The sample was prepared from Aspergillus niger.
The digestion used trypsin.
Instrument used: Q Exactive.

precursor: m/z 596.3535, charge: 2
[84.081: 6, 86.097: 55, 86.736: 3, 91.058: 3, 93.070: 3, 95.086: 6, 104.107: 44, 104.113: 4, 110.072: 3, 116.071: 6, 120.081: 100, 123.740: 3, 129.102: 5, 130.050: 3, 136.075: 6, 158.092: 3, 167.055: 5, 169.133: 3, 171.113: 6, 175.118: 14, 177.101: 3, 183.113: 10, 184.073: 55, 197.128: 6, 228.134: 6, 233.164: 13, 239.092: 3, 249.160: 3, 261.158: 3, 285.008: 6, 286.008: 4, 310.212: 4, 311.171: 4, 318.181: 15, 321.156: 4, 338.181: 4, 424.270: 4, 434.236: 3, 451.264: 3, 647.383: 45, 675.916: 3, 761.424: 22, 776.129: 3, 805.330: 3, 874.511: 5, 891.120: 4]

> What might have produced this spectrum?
{"LGFLNPVLYR": "probable, 90%"}

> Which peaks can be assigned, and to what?
y(1)	175.118
y(2)	338.181
y(3)	451.264
y(5)	647.383
y(6)	761.424
y(7)	874.511
b(2)	171.113
b(3)	318.181
y(1)-NH3	158.092
y(2)-NH3	321.156
y(3)-NH3	434.236
int. PV-CO	169.133
int. PV	197.128
int. LN	228.134
int. FL-CO	233.164
int. FL	261.158
int. PVL	310.212
int. NPV	311.171
immonium L/I	86.097
immonium F	120.081
immonium Y	136.075

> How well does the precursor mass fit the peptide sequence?
That is an error of +9.4 ppm, since the calculated m/z is 596.3479.

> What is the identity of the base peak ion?
It is immonium F at m/z 120.081: the immonium ion of phenylalanine.

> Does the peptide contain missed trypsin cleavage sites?
The peptide contains none.